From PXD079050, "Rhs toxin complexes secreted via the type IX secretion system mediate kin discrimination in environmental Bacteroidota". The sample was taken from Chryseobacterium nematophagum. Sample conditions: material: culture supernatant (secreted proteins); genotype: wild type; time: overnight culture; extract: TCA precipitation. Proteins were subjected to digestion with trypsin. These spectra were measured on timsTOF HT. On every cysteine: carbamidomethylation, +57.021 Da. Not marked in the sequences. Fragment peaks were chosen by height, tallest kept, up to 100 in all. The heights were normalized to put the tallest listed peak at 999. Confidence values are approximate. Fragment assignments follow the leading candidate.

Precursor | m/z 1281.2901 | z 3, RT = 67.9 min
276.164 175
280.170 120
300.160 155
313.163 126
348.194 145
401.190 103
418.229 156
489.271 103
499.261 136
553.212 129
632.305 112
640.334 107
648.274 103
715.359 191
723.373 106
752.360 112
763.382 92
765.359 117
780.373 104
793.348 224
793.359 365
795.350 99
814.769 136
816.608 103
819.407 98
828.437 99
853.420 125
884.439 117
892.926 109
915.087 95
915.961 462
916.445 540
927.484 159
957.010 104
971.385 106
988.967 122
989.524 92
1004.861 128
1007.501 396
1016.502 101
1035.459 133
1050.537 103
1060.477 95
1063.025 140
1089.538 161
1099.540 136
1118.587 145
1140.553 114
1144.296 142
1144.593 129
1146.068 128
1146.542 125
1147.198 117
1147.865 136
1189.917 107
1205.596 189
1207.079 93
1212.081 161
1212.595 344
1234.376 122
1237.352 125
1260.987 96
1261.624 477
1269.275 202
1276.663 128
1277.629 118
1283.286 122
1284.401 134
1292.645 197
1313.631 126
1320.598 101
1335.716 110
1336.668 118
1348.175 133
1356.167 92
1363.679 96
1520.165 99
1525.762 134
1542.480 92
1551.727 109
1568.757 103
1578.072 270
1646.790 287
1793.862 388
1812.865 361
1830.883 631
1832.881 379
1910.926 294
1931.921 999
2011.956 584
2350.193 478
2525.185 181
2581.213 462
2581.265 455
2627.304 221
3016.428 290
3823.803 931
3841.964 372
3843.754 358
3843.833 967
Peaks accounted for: 418.229 = y4 | 489.271 = y5 | 1646.790 = y15 | 1830.883 = y17 | 1931.921 = y18 | 1089.538 = y20^2+ | 1212.081 = y23^2+ | 2581.213 = y25 | 793.348 = b6 | 1035.459 = b9 | 1261.624 = b11 | 1910.926 = b18 | 2011.956 = b19 | 1812.865 = y17-18 | 1007.501 = y19-17^2+ | 1793.862 = b17-18 | 765.359 = a6 | 348.194 = int(TFV)
Interpretation: WYDSQIGGQLLGTGSTFVTPSITNTTTYYAEAAAEK [high]
Monoisotopic mass: 3840.8370 Da
Precursor mass error: +3.0 ppm
Matched intensity: 29%
Bond coverage: 10 of 35
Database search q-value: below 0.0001
From protein: T9SS C-terminal target domain-containing protein (D1632_13480, A0A3M7L7M7)
Location: 637-672
Protein's organism: Chryseobacterium nematophagum
Precursor neutral mass: 3840.848 Da
Order taken from the database: W1-I6, G7-Q9, G12-T13, G14-T16, F17-V18, P20-S21, I22-E31, A33-K36